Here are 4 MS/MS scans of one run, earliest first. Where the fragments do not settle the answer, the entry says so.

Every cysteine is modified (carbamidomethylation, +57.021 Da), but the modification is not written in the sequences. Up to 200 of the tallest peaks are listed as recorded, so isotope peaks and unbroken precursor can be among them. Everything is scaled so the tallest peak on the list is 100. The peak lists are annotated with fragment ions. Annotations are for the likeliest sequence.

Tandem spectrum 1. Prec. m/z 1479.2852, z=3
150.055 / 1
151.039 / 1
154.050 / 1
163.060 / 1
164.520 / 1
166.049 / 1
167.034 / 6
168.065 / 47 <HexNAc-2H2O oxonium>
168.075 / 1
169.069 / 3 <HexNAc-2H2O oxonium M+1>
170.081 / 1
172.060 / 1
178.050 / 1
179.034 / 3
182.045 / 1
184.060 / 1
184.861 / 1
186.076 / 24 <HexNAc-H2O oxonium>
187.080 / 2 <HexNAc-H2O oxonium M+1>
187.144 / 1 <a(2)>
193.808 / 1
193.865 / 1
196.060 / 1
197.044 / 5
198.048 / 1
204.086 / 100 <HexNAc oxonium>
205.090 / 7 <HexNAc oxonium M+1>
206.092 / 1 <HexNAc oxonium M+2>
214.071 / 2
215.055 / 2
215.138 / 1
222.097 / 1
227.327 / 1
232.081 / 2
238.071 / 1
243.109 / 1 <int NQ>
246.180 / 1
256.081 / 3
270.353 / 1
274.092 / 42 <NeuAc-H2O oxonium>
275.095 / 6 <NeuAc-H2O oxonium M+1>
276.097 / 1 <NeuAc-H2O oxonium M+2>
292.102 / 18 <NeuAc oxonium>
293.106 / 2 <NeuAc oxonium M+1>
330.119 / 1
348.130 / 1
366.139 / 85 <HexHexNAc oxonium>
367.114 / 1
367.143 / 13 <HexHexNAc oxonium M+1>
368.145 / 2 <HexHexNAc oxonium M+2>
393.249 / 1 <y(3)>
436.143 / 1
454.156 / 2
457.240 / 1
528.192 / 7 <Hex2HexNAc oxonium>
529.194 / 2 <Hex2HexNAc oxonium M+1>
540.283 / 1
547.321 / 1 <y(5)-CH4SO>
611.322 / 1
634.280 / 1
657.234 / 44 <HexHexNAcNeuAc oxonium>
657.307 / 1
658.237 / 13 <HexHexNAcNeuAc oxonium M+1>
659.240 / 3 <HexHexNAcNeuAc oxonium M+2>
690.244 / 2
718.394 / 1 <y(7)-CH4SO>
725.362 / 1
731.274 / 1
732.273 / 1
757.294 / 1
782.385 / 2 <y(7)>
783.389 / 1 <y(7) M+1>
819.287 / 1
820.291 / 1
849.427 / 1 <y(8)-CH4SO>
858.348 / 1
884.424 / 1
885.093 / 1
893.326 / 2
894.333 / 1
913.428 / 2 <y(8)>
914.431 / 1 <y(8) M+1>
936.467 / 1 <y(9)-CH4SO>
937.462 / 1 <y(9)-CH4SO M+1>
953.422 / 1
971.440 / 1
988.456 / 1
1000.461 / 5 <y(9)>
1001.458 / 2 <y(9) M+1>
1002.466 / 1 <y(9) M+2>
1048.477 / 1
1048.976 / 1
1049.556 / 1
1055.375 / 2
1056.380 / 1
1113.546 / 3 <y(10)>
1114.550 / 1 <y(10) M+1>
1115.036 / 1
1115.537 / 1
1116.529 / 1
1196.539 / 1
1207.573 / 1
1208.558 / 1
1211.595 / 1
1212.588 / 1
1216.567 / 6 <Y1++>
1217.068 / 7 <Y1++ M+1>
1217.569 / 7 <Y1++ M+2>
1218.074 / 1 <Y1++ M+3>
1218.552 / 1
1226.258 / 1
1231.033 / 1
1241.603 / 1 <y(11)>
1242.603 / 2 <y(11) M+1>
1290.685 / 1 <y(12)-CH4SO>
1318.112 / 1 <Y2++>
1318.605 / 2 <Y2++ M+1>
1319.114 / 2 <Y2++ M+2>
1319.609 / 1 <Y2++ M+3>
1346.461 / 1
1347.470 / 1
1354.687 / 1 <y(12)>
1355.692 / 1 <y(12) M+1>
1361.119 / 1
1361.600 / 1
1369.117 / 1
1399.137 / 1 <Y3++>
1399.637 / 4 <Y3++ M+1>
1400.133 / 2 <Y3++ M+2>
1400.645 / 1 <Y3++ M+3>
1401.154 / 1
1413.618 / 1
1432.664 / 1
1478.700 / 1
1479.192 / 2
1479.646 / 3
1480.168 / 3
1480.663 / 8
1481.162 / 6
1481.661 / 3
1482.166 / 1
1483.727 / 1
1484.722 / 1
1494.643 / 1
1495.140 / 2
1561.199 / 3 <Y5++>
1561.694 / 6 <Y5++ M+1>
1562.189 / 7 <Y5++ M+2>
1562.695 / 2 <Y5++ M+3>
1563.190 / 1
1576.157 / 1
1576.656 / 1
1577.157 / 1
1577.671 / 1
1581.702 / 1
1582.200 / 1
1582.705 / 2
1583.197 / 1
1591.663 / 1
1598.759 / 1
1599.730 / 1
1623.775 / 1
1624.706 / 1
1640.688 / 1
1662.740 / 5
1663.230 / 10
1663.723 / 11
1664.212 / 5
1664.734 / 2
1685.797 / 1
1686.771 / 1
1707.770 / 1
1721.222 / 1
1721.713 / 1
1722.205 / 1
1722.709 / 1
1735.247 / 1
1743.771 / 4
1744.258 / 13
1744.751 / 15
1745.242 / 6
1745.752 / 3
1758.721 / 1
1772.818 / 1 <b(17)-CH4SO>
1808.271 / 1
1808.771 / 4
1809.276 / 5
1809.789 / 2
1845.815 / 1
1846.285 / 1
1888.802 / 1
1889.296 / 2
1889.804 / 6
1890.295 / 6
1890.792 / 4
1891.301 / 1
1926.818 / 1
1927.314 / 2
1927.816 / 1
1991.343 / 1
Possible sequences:
- TLN(+2204.77)QSSDELQLSMGNAM(+15.99)FVK with an M+2 precursor (90%)
Modified residues: an N-glycan of composition HexNAc4Hex5NeuAc2 on N3 and oxidation on M17 | Stretches of unproven order: T1-E8, G14-M17, F18-K20

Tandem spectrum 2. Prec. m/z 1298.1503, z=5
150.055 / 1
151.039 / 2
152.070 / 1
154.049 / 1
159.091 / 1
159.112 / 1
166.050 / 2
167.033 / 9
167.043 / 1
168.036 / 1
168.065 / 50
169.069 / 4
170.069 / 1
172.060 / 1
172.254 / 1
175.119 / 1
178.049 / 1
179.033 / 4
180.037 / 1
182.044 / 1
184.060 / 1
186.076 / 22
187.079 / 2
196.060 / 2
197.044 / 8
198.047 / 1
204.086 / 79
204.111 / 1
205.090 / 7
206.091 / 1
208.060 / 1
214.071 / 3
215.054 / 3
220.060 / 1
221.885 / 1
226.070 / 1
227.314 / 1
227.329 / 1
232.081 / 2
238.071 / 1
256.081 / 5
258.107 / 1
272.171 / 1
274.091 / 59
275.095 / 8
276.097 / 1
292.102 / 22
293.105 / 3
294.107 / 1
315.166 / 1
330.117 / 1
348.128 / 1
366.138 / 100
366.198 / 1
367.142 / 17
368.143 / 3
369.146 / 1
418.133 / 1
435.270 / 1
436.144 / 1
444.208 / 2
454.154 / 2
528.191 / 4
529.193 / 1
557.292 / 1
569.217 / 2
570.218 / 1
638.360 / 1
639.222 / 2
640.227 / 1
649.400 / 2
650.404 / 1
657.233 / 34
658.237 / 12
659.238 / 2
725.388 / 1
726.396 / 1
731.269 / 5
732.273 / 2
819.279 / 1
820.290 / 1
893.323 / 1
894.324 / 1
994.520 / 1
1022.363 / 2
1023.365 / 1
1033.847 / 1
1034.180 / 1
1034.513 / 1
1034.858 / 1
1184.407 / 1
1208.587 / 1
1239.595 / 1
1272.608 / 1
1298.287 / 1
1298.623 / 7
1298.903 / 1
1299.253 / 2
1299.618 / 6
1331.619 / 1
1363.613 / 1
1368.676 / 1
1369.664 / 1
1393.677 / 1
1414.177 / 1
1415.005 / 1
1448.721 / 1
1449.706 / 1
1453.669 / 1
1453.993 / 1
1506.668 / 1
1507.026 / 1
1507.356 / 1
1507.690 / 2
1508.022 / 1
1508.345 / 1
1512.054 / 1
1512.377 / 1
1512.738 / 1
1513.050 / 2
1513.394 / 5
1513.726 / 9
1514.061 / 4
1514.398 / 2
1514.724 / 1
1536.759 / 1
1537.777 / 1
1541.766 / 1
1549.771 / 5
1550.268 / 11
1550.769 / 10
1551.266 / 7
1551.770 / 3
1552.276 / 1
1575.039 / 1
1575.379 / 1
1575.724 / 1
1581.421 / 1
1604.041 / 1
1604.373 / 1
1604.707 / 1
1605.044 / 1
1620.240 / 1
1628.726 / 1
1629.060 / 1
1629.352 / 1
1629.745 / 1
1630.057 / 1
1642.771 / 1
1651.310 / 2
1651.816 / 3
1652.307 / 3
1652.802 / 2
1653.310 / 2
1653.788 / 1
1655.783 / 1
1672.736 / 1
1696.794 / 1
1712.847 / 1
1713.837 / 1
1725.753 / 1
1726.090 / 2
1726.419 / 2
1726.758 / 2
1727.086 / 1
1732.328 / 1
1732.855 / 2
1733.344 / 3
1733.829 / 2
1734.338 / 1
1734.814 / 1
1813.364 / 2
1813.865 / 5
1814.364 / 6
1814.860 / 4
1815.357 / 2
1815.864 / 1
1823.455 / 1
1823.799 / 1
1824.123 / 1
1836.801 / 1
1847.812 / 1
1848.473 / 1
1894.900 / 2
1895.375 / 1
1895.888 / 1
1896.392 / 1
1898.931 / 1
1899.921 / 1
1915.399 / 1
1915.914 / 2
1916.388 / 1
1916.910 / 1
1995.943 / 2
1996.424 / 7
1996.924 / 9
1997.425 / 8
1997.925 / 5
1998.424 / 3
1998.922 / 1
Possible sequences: not identified

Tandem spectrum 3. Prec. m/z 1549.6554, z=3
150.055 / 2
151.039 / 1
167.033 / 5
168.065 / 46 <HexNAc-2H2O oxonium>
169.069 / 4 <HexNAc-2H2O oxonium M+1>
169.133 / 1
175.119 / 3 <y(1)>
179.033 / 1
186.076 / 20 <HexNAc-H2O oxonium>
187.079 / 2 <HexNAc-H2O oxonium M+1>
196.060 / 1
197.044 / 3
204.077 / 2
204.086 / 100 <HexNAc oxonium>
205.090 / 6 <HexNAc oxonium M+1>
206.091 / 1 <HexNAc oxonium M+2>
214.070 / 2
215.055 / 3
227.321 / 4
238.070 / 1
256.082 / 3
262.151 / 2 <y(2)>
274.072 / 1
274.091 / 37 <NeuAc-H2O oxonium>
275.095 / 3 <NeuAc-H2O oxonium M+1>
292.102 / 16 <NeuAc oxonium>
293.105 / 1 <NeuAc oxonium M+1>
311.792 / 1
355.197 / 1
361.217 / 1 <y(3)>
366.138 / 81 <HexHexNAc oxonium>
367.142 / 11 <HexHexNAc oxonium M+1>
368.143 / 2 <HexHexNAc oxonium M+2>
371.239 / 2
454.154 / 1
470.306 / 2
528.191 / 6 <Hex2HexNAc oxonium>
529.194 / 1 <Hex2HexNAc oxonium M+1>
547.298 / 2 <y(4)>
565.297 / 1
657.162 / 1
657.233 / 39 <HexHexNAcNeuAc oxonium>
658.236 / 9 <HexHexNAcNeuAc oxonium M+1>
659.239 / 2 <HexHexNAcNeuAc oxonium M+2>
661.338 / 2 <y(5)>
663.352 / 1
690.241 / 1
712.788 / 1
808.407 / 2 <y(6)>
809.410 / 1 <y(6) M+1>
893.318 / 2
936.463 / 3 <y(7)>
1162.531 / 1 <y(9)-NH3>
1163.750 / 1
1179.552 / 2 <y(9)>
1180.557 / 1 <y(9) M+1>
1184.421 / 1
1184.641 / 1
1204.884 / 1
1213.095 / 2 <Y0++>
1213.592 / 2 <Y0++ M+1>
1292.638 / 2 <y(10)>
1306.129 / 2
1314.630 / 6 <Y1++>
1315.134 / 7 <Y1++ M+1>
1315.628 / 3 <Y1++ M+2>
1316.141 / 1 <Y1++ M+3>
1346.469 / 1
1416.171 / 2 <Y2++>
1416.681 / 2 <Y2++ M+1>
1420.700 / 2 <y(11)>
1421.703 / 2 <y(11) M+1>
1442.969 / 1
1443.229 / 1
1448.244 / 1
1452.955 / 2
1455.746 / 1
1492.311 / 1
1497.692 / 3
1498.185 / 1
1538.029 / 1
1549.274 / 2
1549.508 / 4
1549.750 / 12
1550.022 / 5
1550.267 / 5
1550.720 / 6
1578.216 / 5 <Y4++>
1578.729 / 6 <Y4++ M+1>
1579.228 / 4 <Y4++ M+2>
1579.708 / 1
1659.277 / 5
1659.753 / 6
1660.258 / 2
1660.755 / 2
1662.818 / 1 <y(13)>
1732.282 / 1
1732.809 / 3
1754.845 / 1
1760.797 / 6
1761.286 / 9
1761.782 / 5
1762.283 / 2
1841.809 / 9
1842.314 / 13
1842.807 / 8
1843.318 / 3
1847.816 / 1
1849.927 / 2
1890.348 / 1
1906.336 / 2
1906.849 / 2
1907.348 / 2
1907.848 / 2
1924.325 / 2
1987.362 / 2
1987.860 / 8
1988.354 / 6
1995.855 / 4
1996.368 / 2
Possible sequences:
- M(+15.99)LNTSSLLEQLNEQFNWVSR, glycosylated (about 2222 Da of glycan, composition uncertain) (90%)

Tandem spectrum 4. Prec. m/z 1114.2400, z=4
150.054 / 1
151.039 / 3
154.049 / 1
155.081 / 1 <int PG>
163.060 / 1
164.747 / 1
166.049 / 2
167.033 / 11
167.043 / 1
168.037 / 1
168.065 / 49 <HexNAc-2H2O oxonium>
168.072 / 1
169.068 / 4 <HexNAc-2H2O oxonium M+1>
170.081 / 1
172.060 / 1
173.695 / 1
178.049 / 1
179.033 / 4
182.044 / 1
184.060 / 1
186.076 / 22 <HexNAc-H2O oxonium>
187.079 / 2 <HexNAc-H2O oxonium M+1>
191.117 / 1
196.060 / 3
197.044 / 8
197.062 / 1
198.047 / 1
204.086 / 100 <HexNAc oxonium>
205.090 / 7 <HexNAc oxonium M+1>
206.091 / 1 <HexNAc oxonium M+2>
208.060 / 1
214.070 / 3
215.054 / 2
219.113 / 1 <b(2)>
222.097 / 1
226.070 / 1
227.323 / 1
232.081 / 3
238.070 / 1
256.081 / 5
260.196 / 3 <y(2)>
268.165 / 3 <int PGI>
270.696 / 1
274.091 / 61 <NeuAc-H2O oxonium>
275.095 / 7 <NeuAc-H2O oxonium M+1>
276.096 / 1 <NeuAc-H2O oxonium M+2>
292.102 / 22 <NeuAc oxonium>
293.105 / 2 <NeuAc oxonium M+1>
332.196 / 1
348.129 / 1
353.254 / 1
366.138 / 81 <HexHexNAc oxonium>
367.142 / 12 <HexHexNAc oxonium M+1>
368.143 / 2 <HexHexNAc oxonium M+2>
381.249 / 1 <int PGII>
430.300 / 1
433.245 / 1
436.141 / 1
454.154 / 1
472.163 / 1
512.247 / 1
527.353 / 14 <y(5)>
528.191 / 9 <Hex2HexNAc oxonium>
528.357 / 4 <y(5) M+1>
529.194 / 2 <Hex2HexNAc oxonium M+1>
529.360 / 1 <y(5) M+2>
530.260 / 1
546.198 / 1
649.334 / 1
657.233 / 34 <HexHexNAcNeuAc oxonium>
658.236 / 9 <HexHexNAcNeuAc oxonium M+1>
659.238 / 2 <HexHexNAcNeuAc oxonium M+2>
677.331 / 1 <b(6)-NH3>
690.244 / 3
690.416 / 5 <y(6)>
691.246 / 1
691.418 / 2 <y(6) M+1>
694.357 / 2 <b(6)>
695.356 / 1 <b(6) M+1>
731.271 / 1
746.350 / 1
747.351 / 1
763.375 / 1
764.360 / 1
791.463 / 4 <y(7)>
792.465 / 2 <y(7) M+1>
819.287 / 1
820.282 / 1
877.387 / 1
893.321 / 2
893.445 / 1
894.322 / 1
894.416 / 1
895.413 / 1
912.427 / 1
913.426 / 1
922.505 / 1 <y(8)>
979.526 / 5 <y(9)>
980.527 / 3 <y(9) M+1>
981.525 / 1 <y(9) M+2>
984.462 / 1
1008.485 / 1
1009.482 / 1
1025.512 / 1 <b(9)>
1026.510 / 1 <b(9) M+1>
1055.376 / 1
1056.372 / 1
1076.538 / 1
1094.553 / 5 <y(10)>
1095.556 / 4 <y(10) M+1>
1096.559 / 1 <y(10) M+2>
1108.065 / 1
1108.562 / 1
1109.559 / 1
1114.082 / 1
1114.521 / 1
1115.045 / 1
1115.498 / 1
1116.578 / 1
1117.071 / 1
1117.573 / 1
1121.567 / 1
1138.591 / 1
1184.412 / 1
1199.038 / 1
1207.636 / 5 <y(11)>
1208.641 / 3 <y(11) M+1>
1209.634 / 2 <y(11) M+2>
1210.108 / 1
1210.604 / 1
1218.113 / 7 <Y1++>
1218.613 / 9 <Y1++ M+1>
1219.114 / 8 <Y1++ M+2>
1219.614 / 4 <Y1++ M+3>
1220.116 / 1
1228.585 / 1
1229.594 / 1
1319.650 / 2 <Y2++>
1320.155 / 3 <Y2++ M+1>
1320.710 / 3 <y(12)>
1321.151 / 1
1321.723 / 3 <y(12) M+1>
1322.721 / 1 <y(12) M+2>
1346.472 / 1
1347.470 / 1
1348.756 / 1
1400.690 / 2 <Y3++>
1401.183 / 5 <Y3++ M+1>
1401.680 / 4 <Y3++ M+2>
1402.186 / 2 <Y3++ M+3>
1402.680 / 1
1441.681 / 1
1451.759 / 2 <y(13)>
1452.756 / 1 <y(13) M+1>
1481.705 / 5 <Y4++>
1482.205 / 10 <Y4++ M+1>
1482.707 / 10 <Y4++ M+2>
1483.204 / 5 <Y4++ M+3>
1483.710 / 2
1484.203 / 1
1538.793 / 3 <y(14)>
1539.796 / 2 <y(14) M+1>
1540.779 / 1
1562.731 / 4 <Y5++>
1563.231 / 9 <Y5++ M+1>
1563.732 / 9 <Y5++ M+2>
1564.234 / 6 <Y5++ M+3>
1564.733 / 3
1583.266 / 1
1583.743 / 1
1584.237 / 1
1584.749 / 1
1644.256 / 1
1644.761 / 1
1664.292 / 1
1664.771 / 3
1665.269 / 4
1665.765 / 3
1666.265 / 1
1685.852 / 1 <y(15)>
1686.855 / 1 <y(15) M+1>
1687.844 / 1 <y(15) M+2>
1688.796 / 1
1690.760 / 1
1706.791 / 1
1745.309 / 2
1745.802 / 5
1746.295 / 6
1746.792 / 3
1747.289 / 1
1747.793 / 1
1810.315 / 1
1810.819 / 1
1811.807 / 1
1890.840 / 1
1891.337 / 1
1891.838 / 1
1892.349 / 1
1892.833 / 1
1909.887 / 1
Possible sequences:
- AFITNFSMIIDGMTYPGIIK plus an N-glycan near 2222 Da; its composition is open (90%)

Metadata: Recorded for this sample: material: plasma. The protein sample was treated with trypsin for digestion. Fragmented by HCD.